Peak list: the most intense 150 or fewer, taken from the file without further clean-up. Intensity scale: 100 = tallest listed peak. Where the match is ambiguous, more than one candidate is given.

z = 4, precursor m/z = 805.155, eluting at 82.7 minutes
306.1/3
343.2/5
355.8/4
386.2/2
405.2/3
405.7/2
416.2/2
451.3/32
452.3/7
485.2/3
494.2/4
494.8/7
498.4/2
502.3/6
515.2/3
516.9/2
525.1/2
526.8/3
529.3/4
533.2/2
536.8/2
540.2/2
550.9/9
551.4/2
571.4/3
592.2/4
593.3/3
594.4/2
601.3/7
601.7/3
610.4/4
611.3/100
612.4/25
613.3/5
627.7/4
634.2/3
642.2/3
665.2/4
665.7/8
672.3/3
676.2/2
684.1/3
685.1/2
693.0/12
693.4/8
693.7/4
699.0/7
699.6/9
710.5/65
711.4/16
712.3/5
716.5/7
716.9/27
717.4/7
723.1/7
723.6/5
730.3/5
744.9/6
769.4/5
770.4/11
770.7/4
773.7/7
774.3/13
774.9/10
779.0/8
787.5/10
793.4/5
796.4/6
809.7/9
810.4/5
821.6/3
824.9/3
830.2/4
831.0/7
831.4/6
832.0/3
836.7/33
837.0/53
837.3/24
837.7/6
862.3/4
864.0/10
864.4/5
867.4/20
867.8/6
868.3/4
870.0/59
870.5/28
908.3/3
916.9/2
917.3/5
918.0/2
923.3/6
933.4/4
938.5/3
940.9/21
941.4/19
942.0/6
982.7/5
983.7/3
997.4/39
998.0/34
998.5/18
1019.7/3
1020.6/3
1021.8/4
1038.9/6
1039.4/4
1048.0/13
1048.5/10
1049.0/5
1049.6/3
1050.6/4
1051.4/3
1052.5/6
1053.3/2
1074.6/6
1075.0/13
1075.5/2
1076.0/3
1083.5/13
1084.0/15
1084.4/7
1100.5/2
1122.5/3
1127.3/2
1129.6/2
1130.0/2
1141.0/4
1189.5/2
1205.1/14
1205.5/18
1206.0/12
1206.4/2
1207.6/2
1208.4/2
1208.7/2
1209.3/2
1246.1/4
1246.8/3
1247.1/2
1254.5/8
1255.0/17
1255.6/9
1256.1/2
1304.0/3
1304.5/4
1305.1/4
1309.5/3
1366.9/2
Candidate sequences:
- (+304.21)-VETHSEITC(+57.02)DAADFLTANEVVC(+57.02)K(+304.21)	99%
Formula: C125[13C]14H223N31[15N]4O47S2; Calculated monoisotopic mass: 3216.5928 Da; Explained intensity: 33%; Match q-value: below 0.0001; Source protein: Xaa-Pro dipeptidyl-peptidase C-terminal domain-containing protein (KY5_4726c, A0A291QE41)
Interpreted peaks: 451.3 [y(1)], 611.3 [y(2)], 710.5 [y(3)], 938.5 [y(5)], 1100.5 [b(7)], 550.9 [b(7) 2+], 774.3 [b(11) 2+], 867.4 [b(13) 2+], 940.9 [b(14) 2+], 997.4 [b(15) 2+], 1048.0 [b(16) 2+], 1083.5 [b(17) 2+], 1205.5 [b(19) 2+], 1255.0 [b(20) 2+], 809.7 [y(4) or b(12) 2+], 452.3 [y(1) isotope], 612.4 [y(2) isotope], 711.4 [y(3) isotope]

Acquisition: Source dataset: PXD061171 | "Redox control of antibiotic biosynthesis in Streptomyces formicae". Species of origin: Streptomyces formicae. Sample details: material: whole-cell biomass; medium: SFM agar; time: 5 days growth. Protein digestion was performed with trypsin. Setup: Orbitrap Eclipse, CID. Fragment masses are of low resolution, good to about 0.5 m/z.